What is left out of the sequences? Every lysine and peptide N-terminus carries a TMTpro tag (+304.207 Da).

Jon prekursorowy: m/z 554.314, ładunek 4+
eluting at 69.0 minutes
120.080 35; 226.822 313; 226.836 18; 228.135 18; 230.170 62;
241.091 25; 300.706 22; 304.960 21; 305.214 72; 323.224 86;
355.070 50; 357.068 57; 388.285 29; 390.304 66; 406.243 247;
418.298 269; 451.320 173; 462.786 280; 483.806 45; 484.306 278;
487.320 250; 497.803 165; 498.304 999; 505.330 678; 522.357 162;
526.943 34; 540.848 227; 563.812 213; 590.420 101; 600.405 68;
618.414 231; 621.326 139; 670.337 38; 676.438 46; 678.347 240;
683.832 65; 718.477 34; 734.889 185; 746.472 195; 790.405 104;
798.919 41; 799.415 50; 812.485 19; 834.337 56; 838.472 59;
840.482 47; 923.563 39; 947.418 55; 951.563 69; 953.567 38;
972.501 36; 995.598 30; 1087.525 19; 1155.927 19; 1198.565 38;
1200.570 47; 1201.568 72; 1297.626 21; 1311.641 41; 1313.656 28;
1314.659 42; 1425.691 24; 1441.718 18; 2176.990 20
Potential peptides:
#1 ISIQLNDGREFDAK (confidence 99%)
Mods: only the fixed ones; Calculated mass: 2213.2301 Da; Bond coverage: 9 of 13; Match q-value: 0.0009; Neutral mass: 2213.227 Da; Stretches of unproven order: G8-D12
Explained peaks: y1+ = 451.320, y2+ = 522.357, y7++ = 563.812, y8++ = 621.326, y9++ = 678.347, y10++ = 734.889, y11++ = 798.919, b1+ = 418.298, b2+ = 505.330, b3+ = 618.414, b4+ = 746.472, y11-NH3++ = 790.405, b2-H2O+ = 487.320, b3-H2O+ = 600.405, a1+ = 390.304, a3+ = 590.420, a4+ = 718.477, LN internal = 228.135, imm F = 120.080, whole tag = 305.214, y11++ isotope = 799.415

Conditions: The digestion used trypsin. Which instrument? Orbitrap Fusion Lumos.